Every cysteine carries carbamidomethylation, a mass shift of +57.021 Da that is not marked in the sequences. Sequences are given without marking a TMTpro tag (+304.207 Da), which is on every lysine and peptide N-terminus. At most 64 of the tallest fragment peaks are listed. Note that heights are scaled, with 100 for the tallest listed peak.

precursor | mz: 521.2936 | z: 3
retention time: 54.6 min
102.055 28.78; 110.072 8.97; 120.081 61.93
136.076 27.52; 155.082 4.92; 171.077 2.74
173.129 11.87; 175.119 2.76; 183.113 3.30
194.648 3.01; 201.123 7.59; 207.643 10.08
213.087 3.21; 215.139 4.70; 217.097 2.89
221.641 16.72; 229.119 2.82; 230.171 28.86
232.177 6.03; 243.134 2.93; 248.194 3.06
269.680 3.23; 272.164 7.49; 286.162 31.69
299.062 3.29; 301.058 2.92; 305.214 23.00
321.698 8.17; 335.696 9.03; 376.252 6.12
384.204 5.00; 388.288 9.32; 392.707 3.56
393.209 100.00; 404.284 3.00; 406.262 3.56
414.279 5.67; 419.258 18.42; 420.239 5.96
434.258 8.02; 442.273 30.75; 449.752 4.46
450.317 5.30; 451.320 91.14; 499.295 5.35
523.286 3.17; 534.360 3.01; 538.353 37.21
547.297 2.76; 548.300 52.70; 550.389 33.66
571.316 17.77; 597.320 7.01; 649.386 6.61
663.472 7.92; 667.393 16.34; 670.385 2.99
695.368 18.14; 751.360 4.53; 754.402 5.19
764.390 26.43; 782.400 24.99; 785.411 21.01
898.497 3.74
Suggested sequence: NEFSLESK
Est. probability: 95%
Lower-ranked matches: NEFSIESK [5%]
I/L variants: identical fragment masses.
Mods: only the fixed ones; Calculated monoisotopic mass: 1560.8645 Da; Precursor neutral mass: 1560.859 Da; Residues whose order the peaks leave open: none
Peaks accounted for (best match): imm E (102.055); imm F (120.081); y2++ (269.680); intact tag (305.214); b1 (419.258); y5++ (434.258); y1 (451.320); y2 (538.353); b2 (548.300); y3-H2O (649.386); y3 (667.393); b3 (695.368); a4 (754.402); b4-H2O (764.390); b4 (782.400)
Apparently also in the isolation window: HEVDLLVK [z=3] - y2 (550.389); b2 (571.316); y3 (663.472); b3 (670.385); b4 (785.411); b5 (898.497)

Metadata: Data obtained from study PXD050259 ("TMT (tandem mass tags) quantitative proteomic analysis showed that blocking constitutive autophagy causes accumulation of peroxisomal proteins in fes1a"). In terms of species, the sample is from Arabidopsis thaliana. The sample: material: seedlings; medium: MS solid medium. Protease for the digest: trypsin. Acquired on Q Exactive HF with HCD.